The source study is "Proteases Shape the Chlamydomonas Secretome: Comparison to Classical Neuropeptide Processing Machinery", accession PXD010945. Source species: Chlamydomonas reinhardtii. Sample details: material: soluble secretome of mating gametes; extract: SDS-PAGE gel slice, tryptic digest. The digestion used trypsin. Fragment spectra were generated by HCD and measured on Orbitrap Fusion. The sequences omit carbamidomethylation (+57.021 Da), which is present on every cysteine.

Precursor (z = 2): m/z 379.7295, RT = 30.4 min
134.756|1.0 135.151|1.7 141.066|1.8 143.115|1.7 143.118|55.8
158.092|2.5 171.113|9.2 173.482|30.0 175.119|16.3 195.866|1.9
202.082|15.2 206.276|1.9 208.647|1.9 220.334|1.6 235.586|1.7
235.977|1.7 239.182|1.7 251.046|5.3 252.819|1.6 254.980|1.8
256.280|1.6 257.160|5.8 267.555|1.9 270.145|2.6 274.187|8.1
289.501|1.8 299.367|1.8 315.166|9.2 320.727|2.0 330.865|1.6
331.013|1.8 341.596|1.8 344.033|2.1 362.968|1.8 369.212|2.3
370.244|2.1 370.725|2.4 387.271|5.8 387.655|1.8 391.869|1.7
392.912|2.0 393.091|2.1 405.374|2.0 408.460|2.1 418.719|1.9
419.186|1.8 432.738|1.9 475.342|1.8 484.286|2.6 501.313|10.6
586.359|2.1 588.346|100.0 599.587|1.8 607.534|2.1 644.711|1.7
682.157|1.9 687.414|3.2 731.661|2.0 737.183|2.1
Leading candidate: AVSNIVR
Confidence in the match: 0.99
Formula: C32H59N11O10
Intensity explained: 69%
Bond coverage: 6 of 6
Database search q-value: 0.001
Protein's organism: Chlamydomonas reinhardtii
Observed mass: 757.444 Da
Peaks accounted for:
134.756|1.0(n/a) 135.151|1.7(n/a) 141.066|1.8(n/a) 143.115|1.7(n/a) 143.118|55.8(a2)
158.092|2.5(y1-NH3) 171.113|9.2(b2) 173.482|30.0(n/a) 175.119|16.3(y1) 195.866|1.9(n/a)
202.082|15.2(internal SN) 206.276|1.9(n/a) 208.647|1.9(n/a) 220.334|1.6(n/a) 235.586|1.7(n/a)
235.977|1.7(n/a) 239.182|1.7(n/a) 251.046|5.3(n/a) 252.819|1.6(n/a) 254.980|1.8(n/a)
256.280|1.6(n/a) 257.160|5.8(y2-NH3) 267.555|1.9(n/a) 270.145|2.6(n/a) 274.187|8.1(y2)
289.501|1.8(n/a) 299.367|1.8(n/a) 315.166|9.2(internal SNI) 320.727|2.0(n/a) 330.865|1.6(n/a)
331.013|1.8(n/a) 341.596|1.8(n/a) 344.033|2.1(n/a) 362.968|1.8(n/a) 369.212|2.3(n/a)
370.244|2.1(y3-NH3) 370.725|2.4(p-H2O²⁺) 387.271|5.8(y3) 387.655|1.8(n/a) 391.869|1.7(n/a)
392.912|2.0(n/a) 393.091|2.1(n/a) 405.374|2.0(n/a) 408.460|2.1(n/a) 418.719|1.9(n/a)
419.186|1.8(n/a) 432.738|1.9(n/a) 475.342|1.8(n/a) 484.286|2.6(y4-NH3) 501.313|10.6(y4)
586.359|2.1(n/a) 588.346|100.0(y5) 599.587|1.8(n/a) 607.534|2.1(n/a) 644.711|1.7(n/a)
682.157|1.9(n/a) 687.414|3.2(y6) 731.661|2.0(n/a) 737.183|2.1(n/a)